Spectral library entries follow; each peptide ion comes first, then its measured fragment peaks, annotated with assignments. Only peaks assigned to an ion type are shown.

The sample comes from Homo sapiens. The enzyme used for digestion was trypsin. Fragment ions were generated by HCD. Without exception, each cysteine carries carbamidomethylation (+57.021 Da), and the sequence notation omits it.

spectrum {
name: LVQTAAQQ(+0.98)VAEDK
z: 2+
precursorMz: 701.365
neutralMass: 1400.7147
│ m/z │ I │ assignment │
│ 147.113 │ 217 │ y1 │
│ 185.164 │ 710 │ a2 │
│ 213.159 │ 381 │ b2 │
│ 262.139 │ 223 │ y2 │
│ 341.218 │ 244 │ b3 │
│ 462.218 │ 447 │ y4 │
│ 561.286 │ 272 │ y5 │
│ 586.282 │ 802 │ y11-H2O++ │
│ 690.333 │ 385 │ y6 │
│ 801.367 │ 204 │ y7-NH3 │
│ 818.387 │ 250 │ y7 │
│ 889.422 │ 807 │ y8 │
│ 960.462 │ 759 │ y9 │
│ 1061.509 │ 999 │ y10 │
│ 1172.541 │ 413 │ y11-NH3 │
│ 1189.563 │ 517 │ y11 │
}
Confidence in the match: very high, 98%